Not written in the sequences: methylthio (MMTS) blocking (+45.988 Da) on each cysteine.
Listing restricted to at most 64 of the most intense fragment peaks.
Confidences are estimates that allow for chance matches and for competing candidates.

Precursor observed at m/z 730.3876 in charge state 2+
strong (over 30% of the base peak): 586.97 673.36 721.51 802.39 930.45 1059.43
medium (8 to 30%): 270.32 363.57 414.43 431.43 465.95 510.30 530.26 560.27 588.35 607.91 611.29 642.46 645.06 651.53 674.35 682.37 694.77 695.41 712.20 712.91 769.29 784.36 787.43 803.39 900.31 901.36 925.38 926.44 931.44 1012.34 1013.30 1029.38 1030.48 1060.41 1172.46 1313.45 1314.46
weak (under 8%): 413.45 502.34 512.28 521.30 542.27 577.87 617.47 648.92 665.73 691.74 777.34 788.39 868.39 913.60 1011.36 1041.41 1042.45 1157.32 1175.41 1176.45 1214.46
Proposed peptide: ASEIEKELEQGVK
How sure: 0.99
Other candidates: n/a
Mods: none; Elemental formula: C62H106N16O24; Share of listed intensity explained: 75%; Backbone bonds with an ion: 12 of 12; Source protein: alanine transaminase (BEMITA_LOCUS6009, A0A9P0A6W7); Order not shown by the fragments: none
Matched peaks:
- 431.43: y4
- 560.27: y5
- 673.36: y6
- 802.39: y7
- 930.45: y8
- 465.95: y8^2+
- 1059.43: y9
- 1172.46: y10
- 586.97: y10^2+
- 651.53: y11^2+
- 694.77: y12^2+
- 530.26: b5
- 787.43: b7
- 900.31: b8
- 1029.38: b9
- 1157.32: b10
- 1214.46: b11
- 607.91: b11^2+
- 1313.45: b12
- 542.27: y5-H2O
- 784.36: y7-H2O
- 913.60: y8-NH3
- 1041.41: y9-H2O
- 521.30: y9-H2O^2+
- 577.87: y10-H2O^2+
- 512.28: b5-H2O
- 769.29: b7-H2O
- 1011.36: b9-H2O
- 1012.34: b9-NH3
- 502.34: a5
- 721.51: p-H2O^2+
- 674.35: y6 13C
- 788.39: b7 13C
- 803.39: y7 13C
- 901.36: b8 13C
- 931.44: y8 13C
- 1013.30: b9-NH3 13C
- 1030.48: b9 13C
- 1060.41: y9 13C
- 1314.46: b12 13C

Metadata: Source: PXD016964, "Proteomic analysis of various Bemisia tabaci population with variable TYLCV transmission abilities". Sample source (organism): Bemisia tabaci. Sample details: material: whole adult insects; medium: cotton seedlings. Peptides were produced with trypsin as the protease. The measurements were made on LTQ Orbitrap Velos. Fragment tolerance: 0.5 m/z.